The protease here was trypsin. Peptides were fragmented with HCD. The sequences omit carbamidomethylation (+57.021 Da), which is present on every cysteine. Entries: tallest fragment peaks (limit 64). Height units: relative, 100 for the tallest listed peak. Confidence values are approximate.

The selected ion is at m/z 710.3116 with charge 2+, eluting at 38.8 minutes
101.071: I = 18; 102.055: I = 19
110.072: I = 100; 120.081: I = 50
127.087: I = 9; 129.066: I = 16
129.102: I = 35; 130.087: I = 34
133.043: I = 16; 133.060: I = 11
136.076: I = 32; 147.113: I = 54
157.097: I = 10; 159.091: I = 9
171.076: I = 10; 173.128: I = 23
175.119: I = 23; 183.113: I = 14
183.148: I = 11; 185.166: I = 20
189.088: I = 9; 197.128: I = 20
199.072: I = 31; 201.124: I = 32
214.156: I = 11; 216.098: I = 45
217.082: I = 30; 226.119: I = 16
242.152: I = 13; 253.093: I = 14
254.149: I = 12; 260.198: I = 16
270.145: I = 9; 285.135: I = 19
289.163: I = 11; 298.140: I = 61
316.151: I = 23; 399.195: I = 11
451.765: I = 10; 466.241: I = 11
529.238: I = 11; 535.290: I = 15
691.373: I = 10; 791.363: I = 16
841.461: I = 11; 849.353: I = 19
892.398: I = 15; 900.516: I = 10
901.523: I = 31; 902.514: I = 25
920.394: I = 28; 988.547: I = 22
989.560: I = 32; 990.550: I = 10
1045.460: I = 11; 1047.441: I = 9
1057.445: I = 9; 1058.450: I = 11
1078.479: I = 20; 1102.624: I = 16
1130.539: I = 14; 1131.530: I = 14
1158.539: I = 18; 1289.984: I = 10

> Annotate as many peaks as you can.
ion	m/z
y1 +K	147.113
y3 +HD	399.195
y7	849.353
y8 +A	920.394
y9 +H	1057.445
y9(2+)	529.238
b2 +TN	216.098
y1-H2O	129.102
y1-NH3	130.087
b2-NH3	199.072
immonium H	110.072
immonium F	120.081
y9 iso1	1058.450

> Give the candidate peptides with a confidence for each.
1. TNFHAMSMTHDK (prob. 99%)

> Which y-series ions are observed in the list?
y1, y3, y7, y8 and y9.